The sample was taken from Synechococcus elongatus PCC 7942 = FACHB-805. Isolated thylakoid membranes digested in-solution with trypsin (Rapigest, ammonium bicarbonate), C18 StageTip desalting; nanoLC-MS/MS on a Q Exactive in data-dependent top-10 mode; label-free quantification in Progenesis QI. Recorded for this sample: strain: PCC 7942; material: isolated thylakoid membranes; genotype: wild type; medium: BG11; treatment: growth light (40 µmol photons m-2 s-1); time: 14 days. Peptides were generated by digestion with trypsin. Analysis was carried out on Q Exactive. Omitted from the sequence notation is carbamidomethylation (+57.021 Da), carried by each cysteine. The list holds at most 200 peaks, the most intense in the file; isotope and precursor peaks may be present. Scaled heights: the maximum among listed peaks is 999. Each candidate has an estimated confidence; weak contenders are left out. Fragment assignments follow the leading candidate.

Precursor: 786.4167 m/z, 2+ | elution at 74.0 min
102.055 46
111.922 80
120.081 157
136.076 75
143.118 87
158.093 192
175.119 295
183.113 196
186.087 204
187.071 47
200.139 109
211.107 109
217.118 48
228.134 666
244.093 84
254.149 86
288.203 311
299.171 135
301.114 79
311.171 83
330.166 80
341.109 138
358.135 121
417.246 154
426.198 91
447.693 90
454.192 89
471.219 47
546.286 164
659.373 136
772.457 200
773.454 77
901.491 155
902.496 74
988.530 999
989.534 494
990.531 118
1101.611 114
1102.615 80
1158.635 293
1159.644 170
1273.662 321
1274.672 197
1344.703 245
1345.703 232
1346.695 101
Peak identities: 175.119 y1 +R | 288.203 y2 +L | 417.246 y3 +E | 546.286 y4 +E | 659.373 y5 +I | 772.457 y6 +L | 901.491 y7 +E | 988.530 y8 +S | 1101.611 y9 +I | 1158.635 y10 +G | 1273.662 y11 +D | 1344.703 y12 +A | 228.134 b2 +IN | 299.171 b3 +A | 471.219 b5 +DG | 158.093 y1-NH3 | 211.107 b2-NH3 | 454.192 b5-NH3 | 200.139 a2 | 186.087 int NA | 187.071 int AD | 244.093 int ADG | 301.114 int NAD | 330.166 int ISE | 358.135 int NADG | 102.055 imm E | 773.454 y6 isotope | 902.496 y7 isotope | 989.534 y8 isotope | 990.531 y8 2nd isotope | 1102.615 y9 isotope | 1159.644 y10 isotope | 1274.672 y11 isotope | 1345.703 y12 isotope | 1346.695 y12 2nd isotope
Peptide matches:
* INADGISELIEELR | almost certain, 99%
Chemical formula: C67H114N18O25
Calculated mass: 1570.8203 Da
Precursor mass error: -0.9 ppm
Bonds covered: 12 of 13
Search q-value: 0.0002
Source protein: ATP phosphoribosyltransferase (hisG, Q31Q54)
Taxon: Synechococcus elongatus
Order not shown by the fragments: I1-N2